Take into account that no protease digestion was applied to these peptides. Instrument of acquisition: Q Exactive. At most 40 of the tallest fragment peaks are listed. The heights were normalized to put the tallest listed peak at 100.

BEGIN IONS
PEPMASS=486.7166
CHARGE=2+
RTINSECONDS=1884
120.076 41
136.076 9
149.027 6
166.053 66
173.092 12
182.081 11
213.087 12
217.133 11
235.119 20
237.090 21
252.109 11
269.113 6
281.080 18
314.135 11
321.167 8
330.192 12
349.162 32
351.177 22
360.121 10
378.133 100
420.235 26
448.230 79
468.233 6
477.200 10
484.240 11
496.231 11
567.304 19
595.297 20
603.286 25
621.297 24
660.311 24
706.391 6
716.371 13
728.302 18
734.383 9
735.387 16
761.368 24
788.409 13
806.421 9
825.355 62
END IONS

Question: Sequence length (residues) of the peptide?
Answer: Residue count: 9.

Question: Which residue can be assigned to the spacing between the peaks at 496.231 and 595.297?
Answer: The gap amounts to 99.066; the matching residue is valine (V) at residue mass 99.068.

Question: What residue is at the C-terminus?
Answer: Methionine (M).

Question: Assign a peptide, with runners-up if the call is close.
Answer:
1. FPGGHVPDM[Oxidation]	99%

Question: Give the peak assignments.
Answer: 166.053 y1; 281.080 y2; 378.133 y3; 477.200 y4; 728.302 y7; 825.355 y8; 496.231 b5; 595.297 b6; 314.135 y3-CH4SO; 360.121 y3-H2O; 217.133 a2; 468.233 a5; 567.304 a6; 252.109 internal-GGH; 349.162 internal-PGGH; 351.177 internal-GGHV; 448.230 internal-PGGHV

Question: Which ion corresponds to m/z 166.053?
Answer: That peak, m/z 166.053, is y1: the last residue (M), charge 1+.

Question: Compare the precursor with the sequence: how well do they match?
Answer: The theoretical m/z is 486.7158, which gives an error of +1.6 ppm.

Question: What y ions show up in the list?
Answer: y1, y2, y3, y4, y7 and y8.